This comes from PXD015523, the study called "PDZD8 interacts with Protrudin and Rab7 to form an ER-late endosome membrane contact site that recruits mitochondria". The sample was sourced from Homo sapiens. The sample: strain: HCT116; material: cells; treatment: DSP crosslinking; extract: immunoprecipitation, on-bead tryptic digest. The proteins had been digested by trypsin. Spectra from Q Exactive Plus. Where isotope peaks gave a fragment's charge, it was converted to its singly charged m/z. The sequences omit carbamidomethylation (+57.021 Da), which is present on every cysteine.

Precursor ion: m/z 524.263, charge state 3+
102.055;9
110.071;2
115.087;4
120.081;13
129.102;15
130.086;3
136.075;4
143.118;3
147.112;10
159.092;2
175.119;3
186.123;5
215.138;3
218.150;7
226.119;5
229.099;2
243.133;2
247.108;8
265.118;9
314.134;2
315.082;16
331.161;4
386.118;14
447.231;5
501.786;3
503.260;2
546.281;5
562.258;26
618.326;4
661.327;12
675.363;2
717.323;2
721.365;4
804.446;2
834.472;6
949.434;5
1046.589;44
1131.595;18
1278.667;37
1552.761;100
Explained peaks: a1 at 102.055; immonium F at 120.081; y1-H2O at 129.102; y1-NH3 at 130.086; immonium Y at 136.075; y1 at 147.112; y2 at 218.150; a2 at 265.118; y8++ at 501.786; y11++ at 721.365; b7-H2O at 949.434; y9 at 1131.595; y10 at 1278.667
Match: EYFERLEKEEAK
Confidence: 0.99
Close rivals: n/a
Modifications: none
Chemical formula: C70H107N17O24
Calculated monoisotopic mass: 1569.7675 Da
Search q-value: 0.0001
Stretches of unproven order: R5-E10